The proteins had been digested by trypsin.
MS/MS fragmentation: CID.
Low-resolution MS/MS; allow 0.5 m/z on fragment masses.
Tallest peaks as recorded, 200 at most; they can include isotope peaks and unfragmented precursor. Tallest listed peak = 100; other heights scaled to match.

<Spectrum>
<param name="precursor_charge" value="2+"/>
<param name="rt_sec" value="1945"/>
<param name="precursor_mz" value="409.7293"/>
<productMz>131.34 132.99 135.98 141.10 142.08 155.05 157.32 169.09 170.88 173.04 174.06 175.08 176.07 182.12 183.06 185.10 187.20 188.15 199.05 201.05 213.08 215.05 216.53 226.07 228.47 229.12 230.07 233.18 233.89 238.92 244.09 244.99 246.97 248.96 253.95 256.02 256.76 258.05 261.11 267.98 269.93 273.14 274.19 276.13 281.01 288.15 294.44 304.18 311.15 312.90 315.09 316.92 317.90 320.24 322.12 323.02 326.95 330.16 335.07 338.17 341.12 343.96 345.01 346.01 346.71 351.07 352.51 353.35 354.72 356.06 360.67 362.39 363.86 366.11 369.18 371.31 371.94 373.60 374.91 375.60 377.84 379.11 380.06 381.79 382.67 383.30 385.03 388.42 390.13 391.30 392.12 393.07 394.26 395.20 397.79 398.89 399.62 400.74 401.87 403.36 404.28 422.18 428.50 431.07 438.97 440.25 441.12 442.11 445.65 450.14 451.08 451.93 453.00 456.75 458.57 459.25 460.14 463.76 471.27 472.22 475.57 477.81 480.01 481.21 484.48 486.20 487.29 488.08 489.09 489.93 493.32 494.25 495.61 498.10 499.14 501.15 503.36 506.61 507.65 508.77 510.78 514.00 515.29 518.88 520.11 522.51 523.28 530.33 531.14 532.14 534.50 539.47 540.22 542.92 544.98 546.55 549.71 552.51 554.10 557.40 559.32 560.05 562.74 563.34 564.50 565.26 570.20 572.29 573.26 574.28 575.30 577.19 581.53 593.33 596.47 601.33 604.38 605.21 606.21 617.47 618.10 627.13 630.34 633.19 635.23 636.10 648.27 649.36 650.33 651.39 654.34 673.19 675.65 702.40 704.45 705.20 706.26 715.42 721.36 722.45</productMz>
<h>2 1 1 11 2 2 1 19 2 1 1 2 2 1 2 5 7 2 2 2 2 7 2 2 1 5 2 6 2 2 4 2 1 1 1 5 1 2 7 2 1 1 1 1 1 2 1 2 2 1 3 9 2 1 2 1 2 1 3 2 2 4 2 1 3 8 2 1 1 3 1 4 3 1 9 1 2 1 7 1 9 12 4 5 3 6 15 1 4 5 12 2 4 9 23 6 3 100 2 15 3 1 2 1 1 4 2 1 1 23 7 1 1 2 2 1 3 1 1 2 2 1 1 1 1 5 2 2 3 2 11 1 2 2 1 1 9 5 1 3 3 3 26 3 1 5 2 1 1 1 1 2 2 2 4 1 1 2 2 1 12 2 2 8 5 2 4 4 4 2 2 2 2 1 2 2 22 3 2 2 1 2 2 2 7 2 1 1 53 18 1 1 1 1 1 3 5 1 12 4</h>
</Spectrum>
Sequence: PASIAFGR
Reliability: very high
Mods: none | Elemental formula: C37H59N11O10 | Calculated mass: 817.4446 Da | Error: -0.7 ppm | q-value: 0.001 | Stretches of unproven order: F6-G7
Peak labels: a2 (141.10); b2 (169.09); y1 (175.08); y2-NH3 (215.05); b3 (256.02); b4 (369.18); y3 (379.11); y3 isotope (380.06); prec-H2O²⁺ (400.74); b5 (440.25); y4 (450.14); y4 isotope (451.08); a6 (559.32); y5 (563.34); y6 (650.33); y6 isotope (651.39); y7 (721.36); y7 isotope (722.45)